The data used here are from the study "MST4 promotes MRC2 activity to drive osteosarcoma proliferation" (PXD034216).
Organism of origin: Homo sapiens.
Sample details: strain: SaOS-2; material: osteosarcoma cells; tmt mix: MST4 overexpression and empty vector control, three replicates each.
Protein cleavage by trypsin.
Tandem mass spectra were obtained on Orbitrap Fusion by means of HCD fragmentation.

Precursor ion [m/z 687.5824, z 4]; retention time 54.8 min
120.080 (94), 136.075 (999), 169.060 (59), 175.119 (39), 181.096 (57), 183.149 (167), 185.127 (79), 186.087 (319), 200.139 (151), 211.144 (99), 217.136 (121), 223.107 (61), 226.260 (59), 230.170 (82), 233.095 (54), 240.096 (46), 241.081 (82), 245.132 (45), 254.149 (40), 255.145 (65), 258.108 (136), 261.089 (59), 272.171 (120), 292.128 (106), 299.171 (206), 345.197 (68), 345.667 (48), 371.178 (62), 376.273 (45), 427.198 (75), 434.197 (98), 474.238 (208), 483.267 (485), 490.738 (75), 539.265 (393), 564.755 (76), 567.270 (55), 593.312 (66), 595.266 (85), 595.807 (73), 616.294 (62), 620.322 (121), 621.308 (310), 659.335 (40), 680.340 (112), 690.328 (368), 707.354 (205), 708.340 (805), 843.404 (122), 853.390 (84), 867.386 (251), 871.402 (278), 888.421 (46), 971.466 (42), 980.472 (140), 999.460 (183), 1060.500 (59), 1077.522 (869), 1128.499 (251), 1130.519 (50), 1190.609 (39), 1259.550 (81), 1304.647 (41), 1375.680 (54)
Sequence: [TMT6plex]-DEFSYQEMIANLPLC[Carbamidomethyl]SHPNPR
Posterior probability: 99%
Calculated monoisotopic mass: 2746.3046 Da
Matched intensity: 90%
Bonds covered: 19 of 20
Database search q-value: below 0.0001
Protein match: Spermidine synthase (SRM, P19623)
Location: 75-95
Organism: Homo sapiens
Residues the ladder does not order: P18-N19
Ion assignments:
mz,ion
120.080,imm F
136.075,imm Y
175.119,y1
183.149,int(LP-CO)
185.127,int(IA)
186.087,int(AN)
211.144,int(LP)
217.136,int(MI-CO)
230.170,whole tag
233.095,int(EM-CO)
240.096,int(QE-H2O)
245.132,int(MI)
255.145,y2-NH3
258.108,int(QE)
261.089,int(EM)
272.171,y2
292.128,int(YQ)
299.171,int(IAN)
345.197,b1
345.667,y6-NH3²⁺
434.197,y7²⁺
474.238,b2
483.267,y4
490.738,y8²⁺
539.265,y9²⁺
593.312,a3
595.266,int(PLC[Carbamidomethyl]SH)
595.807,y10²⁺
620.322,y5
621.308,b3
680.340,a4
690.328,b4-H2O
707.354,y6
708.340,b4
843.404,a5
853.390,b5-H2O
867.386,y7
871.402,b5
971.466,a6
980.472,y8
999.460,b6
1060.500,y9-NH3
1077.522,y9
1128.499,b7
1190.609,y10
1259.550,b8
1304.647,y11
1375.680,y12